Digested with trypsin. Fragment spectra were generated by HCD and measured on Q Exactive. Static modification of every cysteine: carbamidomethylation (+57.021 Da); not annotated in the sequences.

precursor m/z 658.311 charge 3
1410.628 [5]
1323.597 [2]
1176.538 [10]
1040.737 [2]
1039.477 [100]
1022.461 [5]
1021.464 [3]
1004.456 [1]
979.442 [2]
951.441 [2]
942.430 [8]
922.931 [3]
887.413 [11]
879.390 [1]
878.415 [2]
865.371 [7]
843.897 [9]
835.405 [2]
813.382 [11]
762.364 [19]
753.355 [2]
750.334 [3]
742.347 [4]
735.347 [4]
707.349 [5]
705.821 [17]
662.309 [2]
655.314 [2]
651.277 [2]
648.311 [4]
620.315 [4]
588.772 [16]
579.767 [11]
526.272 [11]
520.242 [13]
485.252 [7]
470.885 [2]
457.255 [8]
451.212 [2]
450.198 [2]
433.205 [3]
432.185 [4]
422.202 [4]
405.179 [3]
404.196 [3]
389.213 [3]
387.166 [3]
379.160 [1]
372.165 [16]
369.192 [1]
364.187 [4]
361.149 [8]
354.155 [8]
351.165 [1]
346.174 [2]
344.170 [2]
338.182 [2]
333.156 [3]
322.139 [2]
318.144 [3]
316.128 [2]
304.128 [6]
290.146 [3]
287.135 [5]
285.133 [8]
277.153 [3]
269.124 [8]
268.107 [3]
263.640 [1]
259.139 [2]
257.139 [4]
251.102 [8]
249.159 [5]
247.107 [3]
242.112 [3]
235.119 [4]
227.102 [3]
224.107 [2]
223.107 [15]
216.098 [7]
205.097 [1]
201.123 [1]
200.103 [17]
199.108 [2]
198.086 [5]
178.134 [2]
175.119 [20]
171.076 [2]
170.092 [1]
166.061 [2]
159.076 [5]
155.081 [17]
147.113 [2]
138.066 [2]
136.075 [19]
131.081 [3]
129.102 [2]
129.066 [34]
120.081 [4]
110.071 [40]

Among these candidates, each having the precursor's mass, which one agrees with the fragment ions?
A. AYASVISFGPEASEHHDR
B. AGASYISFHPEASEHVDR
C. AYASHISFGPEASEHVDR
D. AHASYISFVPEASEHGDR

B = AGASYISFHPEASEHVDR. Matched b and y ions stand at 3 for A, 26 for B, 12 for C and 3 for D.

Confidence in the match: 99%
Annotated peaks: [(1039.48, "y9"), (110.07, "Imm-H"), (129.07, "b2"), (175.12, "y1"), (136.08, "Imm-Y"), (762.36, "y13(2+)"), (200.10, "b3"), (705.82, "y12(2+)"), (372.17, "SFH internal"), (588.77, "y10(2+)"), (223.11, "SY-CO internal"), (520.24, "y9(2+)"), (813.38, "y7"), (887.41, "y15(2+)"), (526.27, "y4"), (579.77, "y10-H2O(2+)"), (1176.54, "y10"), (843.90, "y14(2+)"), (285.13, "FH internal"), (354.16, "SFH-H2O internal"), (251.10, "SY internal"), (269.12, "b4-H2O"), (942.43, "y8"), (485.25, "ISFH internal"), (216.10, "GAS internal"), (304.13, "ASY-H2O internal"), (198.09, "GAS-H2O internal"), (287.14, "b4"), (159.08, "AS internal"), (1410.63, "y12"), (1022.46, "y9-NH3"), (249.16, "YI-CO internal"), (742.35, "y6"), (257.14, "FH-CO internal"), (364.19, "SYI internal"), (120.08, "Imm-F"), (235.12, "HP internal"), (422.20, "a5"), (432.19, "b5-H2O"), (290.15, "y2"), (922.93, "y16(2+)"), (1021.46, "y9-H2O"), (131.08, "AS-CO internal"), (389.21, "y3"), (227.10, "PE internal"), (277.15, "YI internal"), (346.17, "SYI-H2O internal"), (662.31, "y11(2+)"), (951.44, "y17(2+)"), (259.14, "a4"), (1323.60, "y11"), (655.31, "y5"), (753.36, "y13-H2O(2+)"), (878.42, "y15-H2O(2+)"), (651.28, "PEASEH internal"), (322.14, "ASY internal"), (199.11, "PE-CO internal"), (450.20, "b5"), (379.16, "GASY internal"), (201.12, "IS internal"), (263.64, "y4(2+)")]